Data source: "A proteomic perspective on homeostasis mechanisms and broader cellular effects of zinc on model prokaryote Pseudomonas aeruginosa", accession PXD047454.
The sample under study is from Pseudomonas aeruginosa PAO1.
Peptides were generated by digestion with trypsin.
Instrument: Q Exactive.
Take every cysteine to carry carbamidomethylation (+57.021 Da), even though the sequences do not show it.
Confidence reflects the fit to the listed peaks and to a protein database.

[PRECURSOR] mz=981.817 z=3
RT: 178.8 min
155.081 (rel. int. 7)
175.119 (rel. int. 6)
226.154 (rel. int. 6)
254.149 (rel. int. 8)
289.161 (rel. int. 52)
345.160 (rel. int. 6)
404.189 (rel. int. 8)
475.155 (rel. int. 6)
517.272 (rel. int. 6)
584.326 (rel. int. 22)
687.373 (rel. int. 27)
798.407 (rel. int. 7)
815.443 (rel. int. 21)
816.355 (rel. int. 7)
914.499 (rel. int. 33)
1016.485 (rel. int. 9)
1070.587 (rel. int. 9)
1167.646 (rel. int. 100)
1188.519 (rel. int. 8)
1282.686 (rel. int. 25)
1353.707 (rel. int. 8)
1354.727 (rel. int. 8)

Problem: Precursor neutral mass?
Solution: 2942.429 Da, calculated as (m/z − 1.00728) × 3.

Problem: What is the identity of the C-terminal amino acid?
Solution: R, that is, arginine.

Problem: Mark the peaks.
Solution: 155.081 (internal PG); 175.119 (y1); 254.149 (internal PGV); 289.161 (y2); 345.160 (b3); 404.189 (y3); 517.272 (y4); 584.326 (y11++); 687.373 (y6); 798.407 (y7-NH3); 815.443 (y7); 816.355 (b7); 914.499 (y8); 1016.485 (b9); 1070.587 (y10); 1167.646 (y11); 1188.519 (b11); 1282.686 (y12); 1353.707 (y13)

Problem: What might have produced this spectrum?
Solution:
1. IACNELDSLGDTSTLADPGVVQGLIDNR	0.99

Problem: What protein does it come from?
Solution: Acetyl-coenzyme A synthetase 2 (acsA2, Q9HV66), residues 615 to 642.

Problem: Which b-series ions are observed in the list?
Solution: b3, b7, b9 and b11.

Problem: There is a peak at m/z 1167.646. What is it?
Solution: What appears at m/z 1167.646 is y11, namely the last 11 residues (PGVVQGLIDNR), charge 1+.